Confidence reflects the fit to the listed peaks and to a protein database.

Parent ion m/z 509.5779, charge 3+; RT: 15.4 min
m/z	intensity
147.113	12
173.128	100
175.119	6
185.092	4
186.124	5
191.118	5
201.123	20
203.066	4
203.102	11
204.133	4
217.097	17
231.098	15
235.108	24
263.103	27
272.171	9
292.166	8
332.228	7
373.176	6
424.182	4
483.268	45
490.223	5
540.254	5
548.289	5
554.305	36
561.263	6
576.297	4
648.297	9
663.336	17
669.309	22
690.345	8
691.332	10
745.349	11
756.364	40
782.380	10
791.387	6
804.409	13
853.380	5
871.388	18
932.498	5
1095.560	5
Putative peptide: GRNPDELPSAGGDGGK
P(correct): 90%
Other possibilities: none close
PTMs: none
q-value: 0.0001
Source protein: Diaphanous related formin 1 (DIAPH1, A0ABI0NVG4)
Taxon: Bos taurus
Observed mass: 1525.712 Da
Order not fixed by the main ion series: G1-D5, E6-L7, G11-G14
Annotation: {"147.113": "y1", "186.124": "y2-H2O", "204.133": "y2", "373.176": "y9²⁺", "490.223": "y6", "540.254": "b5", "561.263": "y7", "648.297": "y8", "745.349": "y9", "782.380": "b7"}
Probably mixed in: FDSDAPNPR (2+, m/z 509.73): y1 175.119, b2 263.103, y2 272.171, y4 483.268, y5 554.305, y7 756.364, y8 871.388

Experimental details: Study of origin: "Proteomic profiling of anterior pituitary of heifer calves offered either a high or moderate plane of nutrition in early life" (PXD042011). The sample material stems from Bos taurus. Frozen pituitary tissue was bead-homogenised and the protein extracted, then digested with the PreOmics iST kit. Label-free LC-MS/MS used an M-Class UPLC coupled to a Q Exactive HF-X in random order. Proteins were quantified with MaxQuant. Experimental condition: material: anterior pituitary; treatment: high plane of nutrition; time: 21 weeks of age. The protease used was trypsin. Fragmentation by HCD.